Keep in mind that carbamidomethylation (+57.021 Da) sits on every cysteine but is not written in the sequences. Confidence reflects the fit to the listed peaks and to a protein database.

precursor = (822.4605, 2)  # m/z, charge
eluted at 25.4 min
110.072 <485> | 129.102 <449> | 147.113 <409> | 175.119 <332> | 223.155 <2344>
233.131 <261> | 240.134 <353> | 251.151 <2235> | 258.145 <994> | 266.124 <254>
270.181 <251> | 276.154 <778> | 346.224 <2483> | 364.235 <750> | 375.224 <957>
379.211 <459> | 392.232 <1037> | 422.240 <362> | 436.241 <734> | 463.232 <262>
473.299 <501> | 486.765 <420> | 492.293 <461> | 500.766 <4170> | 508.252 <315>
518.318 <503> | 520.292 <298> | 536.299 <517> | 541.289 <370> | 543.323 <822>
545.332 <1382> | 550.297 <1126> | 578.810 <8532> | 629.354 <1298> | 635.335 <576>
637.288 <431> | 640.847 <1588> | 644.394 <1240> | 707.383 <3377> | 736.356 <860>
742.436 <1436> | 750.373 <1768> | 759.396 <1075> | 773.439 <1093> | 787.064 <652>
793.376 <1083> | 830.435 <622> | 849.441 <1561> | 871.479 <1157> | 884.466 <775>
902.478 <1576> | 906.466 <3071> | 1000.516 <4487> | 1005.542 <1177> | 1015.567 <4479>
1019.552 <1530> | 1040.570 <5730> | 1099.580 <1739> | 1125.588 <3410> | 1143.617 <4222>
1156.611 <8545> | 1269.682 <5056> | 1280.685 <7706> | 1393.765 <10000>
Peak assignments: 110.072 is imm. H, 129.102 is y(1)-H2O, 147.113 is y(1), 223.155 is a(2), 251.151 is b(2), 258.145 is y(2)-H2O, 266.124 is internal HQ, 270.181 is internal VGL, 276.154 is y(2), 346.224 is b(3)-H2O, 364.235 is b(3), 375.224 is y(3), 379.211 is internal LHQ, 436.241 is b(7)++, 492.293 is internal ILHQ, 500.766 is b(8)++, 508.252 is internal HQLE, 541.289 is b(9)-H2O++, 545.332 is y(5), 550.297 is b(9)++, 578.810 is b(10)++, 629.354 is b(5), 640.847 is y(11)++, 644.394 is y(6), 742.436 is b(6), 773.439 is y(7), 871.479 is b(7), 884.466 is y(8)-H2O, 902.478 is y(8), 1000.516 is b(8), 1015.567 is y(9), 1099.580 is b(9), 1143.617 is y(10), 1156.611 is b(10), 1269.682 is b(11), 1280.685 is y(11), 1393.765 is y(12)
Peptide: HILHQLEEVGLVEK
Est. probability: 0.99
Modifications: none | Elemental formula: C74H122N20O22 | Precursor mass error: +1.3 ppm | Share of listed intensity explained: 73% | Cleavages seen: 12 of 13 | Protein: Small ribosomal subunit protein eS19 (PPAR00522_LOCUS6168, A0A7S0UYS0) | Precursor neutral mass: 1642.906 Da

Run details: The material is from Polytomella sp. SAG 198.80. The study asks which metabolic pathways let the non-photosynthetic green alga Polytomella sp. assimilate butyrate, a volatile fatty acid found in dark fermentation effluents. Cells were grown on acetate or butyrate at 1 gC/L, sampled in exponential phase and compared by label-free quantitative proteomics, with three biological replicates per carbon source. Recorded for this sample: strain: SAG 198.80; material: cells; medium: HBP medium with butyrate (1 gC/L); time: exponential growth phase. Proteolytic enzyme: trypsin. The instrument used was Q Exactive HF.